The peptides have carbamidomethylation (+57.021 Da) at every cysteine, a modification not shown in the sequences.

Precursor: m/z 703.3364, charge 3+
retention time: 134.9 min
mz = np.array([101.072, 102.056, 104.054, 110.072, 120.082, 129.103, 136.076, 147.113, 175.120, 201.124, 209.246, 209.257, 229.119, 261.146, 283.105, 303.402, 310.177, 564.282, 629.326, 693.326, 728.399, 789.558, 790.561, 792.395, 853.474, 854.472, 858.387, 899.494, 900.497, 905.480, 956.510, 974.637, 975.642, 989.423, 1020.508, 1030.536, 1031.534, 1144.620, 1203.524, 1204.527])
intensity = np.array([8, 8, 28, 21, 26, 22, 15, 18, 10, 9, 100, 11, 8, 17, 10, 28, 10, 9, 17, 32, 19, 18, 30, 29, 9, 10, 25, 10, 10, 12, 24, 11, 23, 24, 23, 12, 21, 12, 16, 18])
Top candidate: KVDAADEEMVDLVEM(ox)EIR
Confidence: 90%
Mods: oxidation on M15
Monoisotopic mass: 2106.9813 Da
Share of listed intensity explained: 39%
Backbone bonds with an ion: 8 of 17
Neutral mass: 2106.987 Da
Cleavage: one end was not made by the enzyme
Order taken from the database: K1-E8, M15-I17
Assigned peaks: 175.120 is y1 +R; 564.282 is y4 +M(ox)EI; 693.326 is y5 +E; 792.395 is y6 +V; 905.480 is y7 +L; 1020.508 is y8 +D; 858.387 is b8; 989.423 is b9 +M; 1203.524 is b11 +VD; 629.326 is y5-CH4SO; 728.399 is y6-CH4SO; 956.510 is y8-CH4SO; 102.056 is immonium E; 104.054 is immonium M; 1204.527 is b11 13C

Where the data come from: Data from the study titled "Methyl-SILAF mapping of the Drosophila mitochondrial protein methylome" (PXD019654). The origin of the sample is Drosophila melanogaster. Protein cleavage by trypsin. Ions fragmented via HCD.